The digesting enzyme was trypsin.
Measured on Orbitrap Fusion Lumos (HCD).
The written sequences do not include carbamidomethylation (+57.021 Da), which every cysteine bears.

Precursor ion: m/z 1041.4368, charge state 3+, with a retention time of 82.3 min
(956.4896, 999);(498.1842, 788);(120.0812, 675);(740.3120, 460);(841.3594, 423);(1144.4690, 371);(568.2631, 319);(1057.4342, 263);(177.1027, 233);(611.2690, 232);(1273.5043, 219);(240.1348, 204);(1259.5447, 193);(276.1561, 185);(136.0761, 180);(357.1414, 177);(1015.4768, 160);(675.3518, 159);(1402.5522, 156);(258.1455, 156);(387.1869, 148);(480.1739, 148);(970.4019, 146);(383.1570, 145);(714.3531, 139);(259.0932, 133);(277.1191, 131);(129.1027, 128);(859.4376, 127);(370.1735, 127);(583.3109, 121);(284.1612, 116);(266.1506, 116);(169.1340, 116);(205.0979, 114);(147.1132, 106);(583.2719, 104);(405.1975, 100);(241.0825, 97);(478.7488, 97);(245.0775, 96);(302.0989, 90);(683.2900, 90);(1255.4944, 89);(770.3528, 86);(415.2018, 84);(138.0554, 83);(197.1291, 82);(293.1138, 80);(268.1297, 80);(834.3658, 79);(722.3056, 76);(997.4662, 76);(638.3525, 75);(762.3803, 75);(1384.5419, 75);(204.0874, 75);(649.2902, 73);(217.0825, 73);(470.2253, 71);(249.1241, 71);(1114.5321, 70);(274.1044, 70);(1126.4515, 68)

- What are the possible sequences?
    [Gln->pyro-Glu]-QGVDDIEKFEDEGAGFEESSETGDYEEK	0.99

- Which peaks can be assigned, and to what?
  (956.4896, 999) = none;(498.1842, 788) = b5;(120.0812, 675) = imm(F);(740.3120, 460) = b7;(841.3594, 423) = y7;(1144.4690, 371) = y10;(568.2631, 319) = y4;(1057.4342, 263) = y9;(177.1027, 233) = internal GF-CO;(611.2690, 232) = b6;(1273.5043, 219) = y11;(240.1348, 204) = a3;(1259.5447, 193) = b11;(276.1561, 185) = y2;(136.0761, 180) = imm(Y);(357.1414, 177) = none;(1015.4768, 160) = b9;(675.3518, 159) = none;(1402.5522, 156) = y12;(258.1455, 156) = y2-H2O;(387.1869, 148) = y3-H2O;(480.1739, 148) = b5-H2O;(970.4019, 146) = y8;(383.1570, 145) = b4;(714.3531, 139) = none;(259.0932, 133) = internal EE;(277.1191, 131) = internal FE;(129.1027, 128) = y1-H2O;(859.4376, 127) = none;(370.1735, 127) = none;(583.3109, 121) = none;(284.1612, 116) = none;(266.1506, 116) = none;(169.1340, 116) = none;(205.0979, 114) = internal GF;(147.1132, 106) = y1;(583.2719, 104) = a6;(405.1975, 100) = y3;(241.0825, 97) = internal EE-H2O;(478.7488, 97) = none;(245.0775, 96) = internal ED;(302.0989, 90) = internal DEG;(683.2900, 90) = y5;(1255.4944, 89) = y11-H2O;(770.3528, 86) = none;(415.2018, 84) = none;(138.0554, 83) = none;(197.1291, 82) = none;(293.1138, 80) = internal YE;(268.1297, 80) = b3;(834.3658, 79) = none;(722.3056, 76) = b7-H2O;(997.4662, 76) = b9-H2O;(638.3525, 75) = none;(762.3803, 75) = none;(1384.5419, 75) = y12-H2O;(204.0874, 75) = none;(649.2902, 73) = none;(217.0825, 73) = internal ES;(470.2253, 71) = none;(249.1241, 71) = internal FE-CO;(1114.5321, 70) = none;(274.1044, 70) = internal TGD;(1126.4515, 68) = y10-H2O